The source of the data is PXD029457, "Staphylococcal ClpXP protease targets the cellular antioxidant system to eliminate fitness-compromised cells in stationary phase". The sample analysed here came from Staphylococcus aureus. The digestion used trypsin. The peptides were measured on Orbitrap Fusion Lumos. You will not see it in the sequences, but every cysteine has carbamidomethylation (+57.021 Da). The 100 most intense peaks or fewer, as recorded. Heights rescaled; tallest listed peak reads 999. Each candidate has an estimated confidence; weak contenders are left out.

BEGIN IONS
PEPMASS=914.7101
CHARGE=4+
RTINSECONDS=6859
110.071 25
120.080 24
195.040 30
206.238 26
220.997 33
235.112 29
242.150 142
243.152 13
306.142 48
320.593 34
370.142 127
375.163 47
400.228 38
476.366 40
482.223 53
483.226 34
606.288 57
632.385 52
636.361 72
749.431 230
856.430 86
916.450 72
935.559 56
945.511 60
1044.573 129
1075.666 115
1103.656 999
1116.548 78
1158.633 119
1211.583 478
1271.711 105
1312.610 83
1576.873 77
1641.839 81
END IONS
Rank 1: [Gln->pyro-Glu]-QIEQITSDHSFVNHLVLTGQITPEEAFTHPQR
Est. probability: 60%
Observed mass: 3654.811 Da
Annotation:
| m/z | ion |
|---|---|
| 110.071 | immonium H |
| 120.080 | immonium F |
| 400.228 | y3 |
| 482.223 | b4 |
| 483.226 | b4 13C |
| 606.288 | y10 2+ |
| 856.430 | y7 |
| 916.450 | b16 2+ |
| 1211.583 | y10 |
| 1312.610 | y11 |